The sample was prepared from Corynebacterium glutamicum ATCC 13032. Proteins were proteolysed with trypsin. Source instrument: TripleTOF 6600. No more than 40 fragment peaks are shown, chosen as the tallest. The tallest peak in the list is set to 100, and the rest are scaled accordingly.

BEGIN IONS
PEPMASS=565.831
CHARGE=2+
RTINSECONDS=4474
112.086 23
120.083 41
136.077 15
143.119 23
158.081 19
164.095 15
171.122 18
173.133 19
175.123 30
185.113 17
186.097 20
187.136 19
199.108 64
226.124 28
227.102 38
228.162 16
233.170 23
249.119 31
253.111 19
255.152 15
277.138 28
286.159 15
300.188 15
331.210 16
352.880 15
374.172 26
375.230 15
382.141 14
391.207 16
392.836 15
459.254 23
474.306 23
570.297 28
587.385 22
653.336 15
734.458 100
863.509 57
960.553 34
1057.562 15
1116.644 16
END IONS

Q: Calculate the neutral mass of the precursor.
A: The value is 1129.647 Da, the product of (m/z − 1.00728) and 2.

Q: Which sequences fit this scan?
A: AVPEFIVSLR, 99%

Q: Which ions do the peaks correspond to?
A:
120.083 → immonium F
143.119 → a2
374.172 → int(PEF)
375.230 → y3
474.306 → y4
587.385 → y5
734.458 → y6
863.509 → y7
960.553 → y8